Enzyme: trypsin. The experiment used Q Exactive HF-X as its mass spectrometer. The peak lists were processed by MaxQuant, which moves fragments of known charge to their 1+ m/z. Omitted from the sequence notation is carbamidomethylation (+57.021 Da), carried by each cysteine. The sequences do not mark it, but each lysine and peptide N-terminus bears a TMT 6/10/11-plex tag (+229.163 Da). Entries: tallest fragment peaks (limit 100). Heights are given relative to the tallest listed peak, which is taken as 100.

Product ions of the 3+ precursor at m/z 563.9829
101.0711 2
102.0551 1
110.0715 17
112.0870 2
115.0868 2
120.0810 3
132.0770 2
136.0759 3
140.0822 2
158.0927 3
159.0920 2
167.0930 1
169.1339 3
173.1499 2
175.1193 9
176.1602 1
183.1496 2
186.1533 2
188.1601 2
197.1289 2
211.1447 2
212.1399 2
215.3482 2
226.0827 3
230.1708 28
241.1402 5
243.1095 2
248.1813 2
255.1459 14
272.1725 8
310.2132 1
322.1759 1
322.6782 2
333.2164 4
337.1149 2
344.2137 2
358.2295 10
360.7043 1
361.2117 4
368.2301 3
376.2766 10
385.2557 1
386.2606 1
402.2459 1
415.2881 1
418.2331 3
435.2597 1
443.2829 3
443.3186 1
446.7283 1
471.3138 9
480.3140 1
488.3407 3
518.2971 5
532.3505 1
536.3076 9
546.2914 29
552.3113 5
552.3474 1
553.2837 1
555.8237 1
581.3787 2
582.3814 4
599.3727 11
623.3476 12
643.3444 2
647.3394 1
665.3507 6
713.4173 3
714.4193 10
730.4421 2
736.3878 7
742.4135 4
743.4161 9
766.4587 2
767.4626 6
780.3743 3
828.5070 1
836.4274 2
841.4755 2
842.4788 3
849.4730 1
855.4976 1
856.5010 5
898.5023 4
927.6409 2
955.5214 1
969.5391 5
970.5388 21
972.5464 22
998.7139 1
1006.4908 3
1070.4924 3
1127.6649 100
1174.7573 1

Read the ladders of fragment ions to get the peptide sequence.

Taking the precursor at m/z 563.9829 with its charge of 3+, we get a neutral mass of 1688.927 Da.

y-ion ladder, read starting at the C-terminus, from H2O plus a proton (19.018):
y1 376.2766: +357.2588 = K(+229.16)
y2 536.3076: +160.0310 = C(+57.02)
y3 665.3507: +129.0431 = E
y4 736.3878: +71.0371 = A
y5 849.4730: +113.0852 = L/I
From the final y ion to the full peptide (MH+): 840.46 = an unread stretch

Reading from the N-terminal end, the b series starts at a proton (1.007):
b1 358.2295: +357.2222 = Q with the terminal +229.16
b2 471.3138: +113.0843 = L/I
b3 599.3727: +128.0589 = Q
b4 713.4173: +114.0446 = N
b5 841.4755: +128.0582 = Q

The peptide comes out as QLQNQLAECK, calculated mass 1688.929 Da. These steps cannot tell L from I.

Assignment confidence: 99%
Peak annotations: 376.2766 [y1 +K], 536.3076 [y2 +C], 665.3507 [y3 +E], 736.3878 [y4 +A], 849.4730 [y5 +L], 546.2914 [y7^2 +NQ], 358.2295 [b1 +Q], 471.3138 [b2 +L], 599.3727 [b3 +Q], 713.4173 [b4 +N], 841.4755 [b5 +Q], 518.2971 [y2-18], 647.3394 [y3-18], 443.3186 [a2], 101.0711 [imm(Q)], 102.0551 [imm(E)], 230.1708 [cleaved tag], 842.4788 [b5+i]